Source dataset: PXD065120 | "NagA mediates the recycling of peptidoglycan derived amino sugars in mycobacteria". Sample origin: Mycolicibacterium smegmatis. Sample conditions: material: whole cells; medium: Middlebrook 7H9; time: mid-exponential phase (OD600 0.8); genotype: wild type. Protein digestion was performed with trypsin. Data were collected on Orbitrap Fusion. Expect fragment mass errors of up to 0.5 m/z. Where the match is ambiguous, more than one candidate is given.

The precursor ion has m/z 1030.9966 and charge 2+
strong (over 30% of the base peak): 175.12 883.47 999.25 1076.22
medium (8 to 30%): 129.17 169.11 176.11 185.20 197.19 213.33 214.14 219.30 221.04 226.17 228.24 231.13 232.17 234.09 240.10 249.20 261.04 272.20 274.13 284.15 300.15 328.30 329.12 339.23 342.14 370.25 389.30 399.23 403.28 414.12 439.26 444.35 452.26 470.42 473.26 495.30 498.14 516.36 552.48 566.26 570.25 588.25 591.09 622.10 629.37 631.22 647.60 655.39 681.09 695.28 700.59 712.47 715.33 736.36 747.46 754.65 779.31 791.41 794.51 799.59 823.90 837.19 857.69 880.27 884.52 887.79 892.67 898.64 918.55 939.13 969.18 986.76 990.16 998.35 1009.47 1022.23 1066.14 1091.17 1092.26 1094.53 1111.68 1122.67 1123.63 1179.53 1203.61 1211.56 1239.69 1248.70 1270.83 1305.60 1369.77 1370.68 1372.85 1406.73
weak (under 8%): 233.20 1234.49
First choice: M[Oxidation]LQHETGHLDGFLYLDR, 99%
Modified residues: oxidation on M1
Molecular formula: C91H137N25O28S
Calculated monoisotopic mass: 2059.9786 Da
Error: +0.0 ppm
Share of listed intensity explained: 18%
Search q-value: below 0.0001
Protein: Peptide deformylase (def, A0QQP8)
Taxon: Mycolicibacterium smegmatis
Precursor neutral mass: 2059.979 Da
Ions assigned: 175.12: y1, 403.28: y3, 566.26: y4, 883.47: y7, 998.35: y8, 1111.68: y9, 1248.70: y10, 1305.60: y11, 1406.73: y12, 261.04: b2, 389.30: b3, 655.39: b5, 498.14: a4, 1022.23: parent-18^2, 884.52: y7 iso1